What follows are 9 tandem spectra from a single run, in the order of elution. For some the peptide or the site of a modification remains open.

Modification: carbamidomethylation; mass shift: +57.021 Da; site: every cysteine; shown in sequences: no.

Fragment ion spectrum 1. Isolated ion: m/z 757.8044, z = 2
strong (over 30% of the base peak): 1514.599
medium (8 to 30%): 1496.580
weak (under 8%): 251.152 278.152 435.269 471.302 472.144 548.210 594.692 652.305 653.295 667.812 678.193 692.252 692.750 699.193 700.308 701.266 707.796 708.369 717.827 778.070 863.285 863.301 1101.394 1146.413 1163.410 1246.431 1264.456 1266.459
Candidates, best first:
- IHTGENPY[Phospho]ECSK (0.85)
Precursor mass error: +2.2 ppm; Intensity explained: 75%; Bond coverage: 4 of 11; Neutral mass: 1513.594 Da
Marked peaks:
* 251.152 = b2
* 652.305 = b6
* 692.252 = y11-H2O 2+
* 692.750 = y11-NH3 2+
* 701.266 = y11 2+
* 863.301 = y6
* 1163.410 = y9
* 1264.456 = y10
* 1514.599 = precursor

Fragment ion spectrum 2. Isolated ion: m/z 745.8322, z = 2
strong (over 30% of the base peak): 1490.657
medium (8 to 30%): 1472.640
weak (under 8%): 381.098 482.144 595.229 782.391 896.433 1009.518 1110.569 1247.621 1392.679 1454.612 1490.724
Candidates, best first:
- Y[Phospho]HTINGHNAEVR (0.90)
Precursor mass error: +2.4 ppm; Intensity explained: 89%; Bond coverage: 5 of 11; Neutral mass: 1489.650 Da
Marked peaks:
* 381.098 = b2
* 482.144 = b3
* 595.229 = b4
* 782.391 = y7
* 896.433 = y8
* 1009.518 = y9
* 1110.569 = y10
* 1247.621 = y11
* 1490.657 = precursor

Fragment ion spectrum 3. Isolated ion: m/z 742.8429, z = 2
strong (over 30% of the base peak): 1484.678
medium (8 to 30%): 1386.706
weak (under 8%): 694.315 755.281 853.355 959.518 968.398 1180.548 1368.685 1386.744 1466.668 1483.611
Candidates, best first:
- S[Phospho]RSDIDVNAAASAK (0.35)
- SRS[Phospho]DIDVNAAASAK (0.25)
Positional isomers that this scan does not fully resolve.
Neutral mass: 1483.671 Da
Marked peaks, assuming the first:
* 853.355 = b7
* 959.518 = y10
* 1484.678 = precursor

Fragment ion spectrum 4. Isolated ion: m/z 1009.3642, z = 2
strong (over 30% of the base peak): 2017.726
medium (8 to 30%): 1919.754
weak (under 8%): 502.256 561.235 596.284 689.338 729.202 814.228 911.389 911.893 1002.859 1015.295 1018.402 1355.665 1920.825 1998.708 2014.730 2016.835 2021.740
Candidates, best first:
- GHTAS[Phospho]ES[Phospho]DEQQWPEEK (0.30)
- GHT[Phospho]ASES[Phospho]DEQQWPEEK (0.20)
- GHT[Phospho]AS[Phospho]ESDEQQWPEEK (0.15)
Positional isomers that this scan does not fully resolve.
Neutral mass: 2016.714 Da
Marked peaks, assuming the first:
* 502.256 = y4
* 2017.726 = precursor

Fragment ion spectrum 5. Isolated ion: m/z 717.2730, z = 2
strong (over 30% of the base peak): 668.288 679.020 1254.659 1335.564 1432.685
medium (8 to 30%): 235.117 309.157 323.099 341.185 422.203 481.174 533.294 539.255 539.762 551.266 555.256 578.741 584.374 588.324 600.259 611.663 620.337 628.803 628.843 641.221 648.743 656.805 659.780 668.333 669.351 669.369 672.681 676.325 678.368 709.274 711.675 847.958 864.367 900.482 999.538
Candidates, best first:
- HPDADS[Phospho]LY[Phospho]VEK (0.90)
Precursor mass error: +0.1 ppm; Intensity explained: 13%; Bond coverage: 2 of 10; Neutral mass: 1432.531 Da
Marked peaks:
* 235.117 = b2
* 481.174 = b8-H3PO4 2+
* 648.743 = y10 2+
* 668.288 = precursor-H3PO4 2+

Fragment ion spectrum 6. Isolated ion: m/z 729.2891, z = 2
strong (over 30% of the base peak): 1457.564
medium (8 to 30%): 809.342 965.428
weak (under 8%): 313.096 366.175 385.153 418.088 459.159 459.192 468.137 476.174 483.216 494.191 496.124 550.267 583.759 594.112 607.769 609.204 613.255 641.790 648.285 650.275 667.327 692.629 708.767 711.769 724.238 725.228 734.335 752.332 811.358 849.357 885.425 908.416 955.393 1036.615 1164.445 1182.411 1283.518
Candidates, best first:
- Y[Phospho]DHLDPTEMEK (0.90)
Precursor mass error: +3.8 ppm; Intensity explained: 57%; Bond coverage: 6 of 10; Neutral mass: 1456.564 Da
Marked peaks:
* 468.137 = a3
* 496.124 = b3
* 550.267 = y9 2+
* 607.769 = y10 2+
* 609.204 = b4
* 724.238 = b5
* 734.335 = y6
* 849.357 = y7
* 1182.411 = b9
* 1457.564 = precursor

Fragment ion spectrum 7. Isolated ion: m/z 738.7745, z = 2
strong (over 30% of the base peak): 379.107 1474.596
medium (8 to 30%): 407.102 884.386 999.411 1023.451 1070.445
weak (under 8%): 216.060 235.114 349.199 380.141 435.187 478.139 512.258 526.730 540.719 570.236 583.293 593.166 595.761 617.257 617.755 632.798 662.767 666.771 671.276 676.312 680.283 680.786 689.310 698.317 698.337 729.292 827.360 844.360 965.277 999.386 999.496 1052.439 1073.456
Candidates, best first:
- Y[Phospho]YADGEDAYAMK (0.50)
- YY[Phospho]ADGEDAYAMK (0.45)
Positional isomers that this scan does not fully resolve.
Neutral mass: 1475.534 Da
Marked peaks, assuming the first:
* 379.107 = a2
* 407.102 = b2
* 478.139 = b3
* 512.258 = y4
* 526.730 = y10-H2O 2+
* 583.293 = y5
* 593.166 = b4
* 617.257 = y11 2+
* 617.755 = y11 2+ isotope
* 698.317 = y6
* 827.360 = y7
* 884.386 = y8
* 999.411 = y9
* 1052.439 = y10-H2O
* 1070.445 = y10

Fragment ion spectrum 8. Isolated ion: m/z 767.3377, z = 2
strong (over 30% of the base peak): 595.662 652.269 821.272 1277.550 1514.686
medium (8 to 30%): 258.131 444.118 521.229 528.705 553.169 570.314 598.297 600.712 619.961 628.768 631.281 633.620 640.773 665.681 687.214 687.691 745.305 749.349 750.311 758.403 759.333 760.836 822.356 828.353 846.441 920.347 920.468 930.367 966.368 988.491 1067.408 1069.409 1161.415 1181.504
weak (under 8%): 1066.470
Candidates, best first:
- QQPLFVS[Phospho]GGDDYK (0.50)
- QQPLFVSGGDDY[Phospho]K (0.40)
Positional isomers that this scan does not fully resolve.
Neutral mass: 1532.661 Da
Marked peaks, assuming the first:
* 821.272 = y7
* 822.356 = y8-H3PO4
* 920.347 = y8
* 1067.408 = y9
* 1277.550 = y11

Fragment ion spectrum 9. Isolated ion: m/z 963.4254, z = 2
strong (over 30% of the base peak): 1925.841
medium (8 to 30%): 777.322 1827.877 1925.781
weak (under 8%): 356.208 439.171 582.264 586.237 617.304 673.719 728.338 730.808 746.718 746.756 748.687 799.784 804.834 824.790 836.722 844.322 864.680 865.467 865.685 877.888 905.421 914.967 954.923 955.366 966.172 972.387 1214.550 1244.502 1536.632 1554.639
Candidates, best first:
- SATLPY[Phospho]IKQEEFS[Phospho]PR (0.90)
Precursor mass error: -0.6 ppm; Intensity explained: 65%; Bond coverage: 5 of 14; Neutral mass: 1924.836 Da
Marked peaks:
* 439.171 = y3
* 586.237 = y4
* 617.304 = y5-H3PO4
* 728.338 = y11-H3PO4 2+
* 777.322 = y11 2+
* 844.322 = y6
* 954.923 = precursor-NH3 2+
* 955.366 = y7-NH3
* 972.387 = y7
* 1536.632 = y11-NH3
* 1925.841 = precursor

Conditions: The specimen is from Homo sapiens. Sample details: strain: HEK293T; material: cell lysate; extract: TiO2 phosphopeptide enrichment. The proteins were cleaved with trypsin.